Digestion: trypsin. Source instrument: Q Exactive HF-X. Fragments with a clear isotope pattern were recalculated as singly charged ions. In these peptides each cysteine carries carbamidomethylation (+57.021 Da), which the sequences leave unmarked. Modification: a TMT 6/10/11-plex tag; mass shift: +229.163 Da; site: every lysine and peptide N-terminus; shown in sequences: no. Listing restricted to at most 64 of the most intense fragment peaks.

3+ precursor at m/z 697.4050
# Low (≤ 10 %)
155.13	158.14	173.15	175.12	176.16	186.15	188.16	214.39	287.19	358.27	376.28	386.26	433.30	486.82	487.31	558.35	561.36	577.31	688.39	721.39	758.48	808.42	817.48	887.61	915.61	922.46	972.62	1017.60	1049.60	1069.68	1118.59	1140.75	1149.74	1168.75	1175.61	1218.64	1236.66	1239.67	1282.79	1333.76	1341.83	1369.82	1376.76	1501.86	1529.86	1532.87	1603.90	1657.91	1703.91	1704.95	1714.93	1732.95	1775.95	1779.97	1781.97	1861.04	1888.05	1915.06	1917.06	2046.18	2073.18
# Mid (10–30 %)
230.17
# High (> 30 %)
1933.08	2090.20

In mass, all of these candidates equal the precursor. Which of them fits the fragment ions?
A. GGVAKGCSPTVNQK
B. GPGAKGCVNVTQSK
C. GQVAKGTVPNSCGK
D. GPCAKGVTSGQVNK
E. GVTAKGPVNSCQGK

Answer: E

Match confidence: secure, 99%
Labelled peaks:
230.17 cleaved tag
287.19 b1
358.27 a2
376.28 y1
386.26 b2
433.30 y2
486.82 b6^2+
487.31 b3
558.35 b4
561.36 y3
721.39 y4
808.42 y5
887.61 a5
915.61 b5
922.46 y6
972.62 b6
1069.68 b7
1118.59 y8
1140.75 a8
1168.75 b8
1175.61 y9
1282.79 b9
1341.83 a10
1369.82 b10
1501.86 a11
1529.86 b11
1532.87 y10
1603.90 y11
1657.91 b12
1704.95 y12
1714.93 b13
2090.20 p